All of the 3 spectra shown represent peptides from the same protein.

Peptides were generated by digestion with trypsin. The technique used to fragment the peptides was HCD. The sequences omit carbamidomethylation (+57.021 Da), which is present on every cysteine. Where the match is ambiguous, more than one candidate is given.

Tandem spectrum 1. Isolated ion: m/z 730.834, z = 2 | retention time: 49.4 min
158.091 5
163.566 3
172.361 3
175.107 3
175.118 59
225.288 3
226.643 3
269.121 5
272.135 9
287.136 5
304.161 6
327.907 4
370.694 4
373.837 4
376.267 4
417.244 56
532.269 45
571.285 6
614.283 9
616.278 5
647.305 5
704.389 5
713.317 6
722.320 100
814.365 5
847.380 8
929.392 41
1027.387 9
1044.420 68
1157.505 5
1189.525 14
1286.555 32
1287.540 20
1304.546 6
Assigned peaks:
| m/z | ion |
|---|---|
| 158.091 | y1-NH3 |
| 175.118 | y1 |
| 272.135 | b2 |
| 287.136 | y2-NH3 |
| 304.161 | y2 |
| 417.244 | y3 |
| 532.269 | y4 |
| 614.283 | b5 |
| 647.305 | y5 |
| 722.320 | precursor-NH3++ |
| 814.365 | b7 |
| 847.380 | y7 |
| 929.392 | b8 |
| 1027.387 | b9-NH3 |
| 1044.420 | b9 |
| 1157.505 | b10 |
| 1189.525 | y10 |
| 1286.555 | b11 |
| 1287.540 | y11-NH3 |
| 1304.546 | y11 |
Peptide call: RDVNEAEDDLER
Confidence: 99%

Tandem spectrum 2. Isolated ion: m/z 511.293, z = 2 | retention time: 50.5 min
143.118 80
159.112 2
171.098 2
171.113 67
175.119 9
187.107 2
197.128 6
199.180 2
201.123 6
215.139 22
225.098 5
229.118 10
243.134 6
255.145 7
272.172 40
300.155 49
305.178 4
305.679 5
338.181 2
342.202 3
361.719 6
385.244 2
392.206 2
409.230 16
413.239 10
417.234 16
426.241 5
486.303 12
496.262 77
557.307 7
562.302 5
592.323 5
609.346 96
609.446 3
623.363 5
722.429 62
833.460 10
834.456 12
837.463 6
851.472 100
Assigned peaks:
| m/z | ion |
|---|---|
| 143.118 | a2 |
| 171.113 | b2 |
| 175.119 | y1 |
| 201.123 | LS internal |
| 215.139 | EI-CO internal |
| 225.098 | SH internal |
| 229.118 | VE internal |
| 243.134 | EI internal |
| 255.145 | y2-NH3 |
| 272.172 | y2 |
| 300.155 | b3 |
| 305.178 | y5++ |
| 338.181 | LSH internal |
| 342.202 | VEI internal |
| 361.719 | y6++ |
| 385.244 | a4 |
| 392.206 | y3-NH3 |
| 409.230 | y3 |
| 413.239 | b4 |
| 417.234 | y7-H2O++ |
| 426.241 | y7++ |
| 496.262 | y4 |
| 592.323 | y5-NH3 |
| 609.346 | y5 |
| 722.429 | y6 |
| 833.460 | y7-H2O |
| 851.472 | y7 |
Peptide call: AVEILSHPR
Confidence: 99%

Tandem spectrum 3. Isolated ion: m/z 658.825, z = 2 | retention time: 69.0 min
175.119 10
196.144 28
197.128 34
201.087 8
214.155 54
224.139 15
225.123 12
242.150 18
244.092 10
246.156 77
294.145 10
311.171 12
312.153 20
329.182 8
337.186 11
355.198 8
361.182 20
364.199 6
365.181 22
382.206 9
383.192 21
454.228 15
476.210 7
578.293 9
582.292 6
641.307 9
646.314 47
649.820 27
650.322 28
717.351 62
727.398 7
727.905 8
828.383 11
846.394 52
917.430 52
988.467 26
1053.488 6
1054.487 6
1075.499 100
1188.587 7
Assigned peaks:
| m/z | ion |
|---|---|
| 175.119 | y1 |
| 201.087 | AE internal |
| 214.155 | a2 |
| 224.139 | b2-H2O |
| 225.123 | b2-NH3 |
| 242.150 | b2 |
| 246.156 | y2 |
| 311.171 | b3-H2O |
| 312.153 | b3-NH3 |
| 329.182 | b3 |
| 361.182 | y3 |
| 382.206 | b4-H2O |
| 383.192 | b4-NH3 |
| 454.228 | b5-NH3 |
| 476.210 | y4 |
| 582.292 | b6-H2O |
| 646.314 | y6 |
| 649.820 | precursor-H2O++ |
| 650.322 | precursor-H2O++ isotope |
| 717.351 | y7 |
| 828.383 | y8-H2O |
| 846.394 | y8 |
| 917.430 | y9 |
| 988.467 | y10 |
| 1053.488 | b11-H2O |
| 1054.487 | b11-H2O isotope |
| 1075.499 | y11 |
| 1188.587 | y12 |
Peptide call: QLSAAEAGLDDAR
Confidence: 99%

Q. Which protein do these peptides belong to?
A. Uncharacterized protein (Bd2726, Q6MJP4, Bdellovibrio bacteriovorus).

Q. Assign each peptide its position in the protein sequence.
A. AVEILSHPR (94-102), QLSAAEAGLDDAR (488-500), RDVNEAEDDLER (515-526).

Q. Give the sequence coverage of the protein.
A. 34 of its 924 residues (4%).